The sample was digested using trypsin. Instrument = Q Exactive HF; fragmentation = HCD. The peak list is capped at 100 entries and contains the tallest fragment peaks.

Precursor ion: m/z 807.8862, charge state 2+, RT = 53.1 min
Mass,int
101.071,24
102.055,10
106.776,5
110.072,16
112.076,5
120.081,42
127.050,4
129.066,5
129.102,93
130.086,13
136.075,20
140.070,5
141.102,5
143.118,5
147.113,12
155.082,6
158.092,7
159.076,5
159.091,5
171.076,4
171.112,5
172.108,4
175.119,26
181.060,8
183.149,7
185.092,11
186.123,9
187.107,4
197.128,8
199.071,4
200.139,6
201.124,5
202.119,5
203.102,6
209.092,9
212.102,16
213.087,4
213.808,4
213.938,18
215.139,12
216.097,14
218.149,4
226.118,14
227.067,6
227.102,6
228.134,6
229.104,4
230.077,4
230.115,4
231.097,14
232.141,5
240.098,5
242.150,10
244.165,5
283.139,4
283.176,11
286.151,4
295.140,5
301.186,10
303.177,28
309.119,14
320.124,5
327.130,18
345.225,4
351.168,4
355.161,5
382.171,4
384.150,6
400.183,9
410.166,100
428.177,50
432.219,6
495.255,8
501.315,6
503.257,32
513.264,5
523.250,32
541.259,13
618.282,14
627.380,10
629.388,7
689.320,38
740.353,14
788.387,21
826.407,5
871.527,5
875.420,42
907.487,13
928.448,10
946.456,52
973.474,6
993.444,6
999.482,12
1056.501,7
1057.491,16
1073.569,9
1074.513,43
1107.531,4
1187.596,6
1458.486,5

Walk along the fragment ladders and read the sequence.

Converting the precursor at m/z 807.8862 (2+) to neutral mass gives 1613.758 Da.

y-ion series, C-terminus onward, starting at 19.018 (water plus a proton):
y1 175.119: +156.101 = R
y2 303.177: +128.058 = Q
y3 432.219: +129.042 = E
y4 503.257: +71.038 = A
y5 618.282: +115.025 = D
y6 689.320: +71.038 = A
y7 788.387: +99.067 = V
y8 875.420: +87.033 = S
y9 946.456: +71.036 = A
y10 1074.513: +128.057 = Q
y11 1187.596: +113.083 = L/I
From the last y ion to the intact peptide (MH+): 427.17 = a gap (residues unknown)

Here is the b series, read from the N-terminus and starting from a proton (1.007):
b ion 199.071: +198.064 = a gap (residues unknown)
b ion 327.130: +128.059 = Q
b ion 428.177: +101.047 = T
b ion 541.259: +113.082 = L/I
b ion 740.353: +199.094 = a mass that would fit A + Q

These steps get as far as [198.064 Da]QTLQASVADAEQR, leaving the gaps open. L = Leu or Ile.

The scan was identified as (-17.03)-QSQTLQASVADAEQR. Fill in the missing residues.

198.064 Da is (-17.03)-QS, whose residues add up to 198.064.
Its calculated mass is 1613.765 Da, and the precursor gives 1613.758.

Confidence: confident
Ions assigned:
  410.166 b4-H2O
  946.456 y9
  428.177 b4
  1074.513 y10
  875.420 y8
  689.320 y6
  503.257 y4
  523.250 b5-H2O
  303.177 y2
  175.119 y1
  101.071 imm Q
  788.387 y7
  327.130 b3
  1057.491 y10-NH3
  212.102 internal-QT-H2O
  740.353 b7
  309.119 b3-H2O
  618.282 y5
  216.097 internal-SQ
  541.259 b5
  215.139 internal-TL
  102.055 imm E
  242.150 internal-LQ
  928.448 y9-H2O
  400.183 a4
  197.128 internal-TL-H2O
  181.060 b2-H2O
  1056.501 y10-H2O
  158.092 y1-NH3
  1187.596 y11
  432.219 y3
  159.076 internal-AS
  171.112 internal-VA
  513.264 a5
  143.118 internal-VA-CO
  202.119 internal-QT-CO
  230.115 internal-QT
  171.076 a2
  286.151 y2-NH3
  187.107 internal-SV
  199.071 b2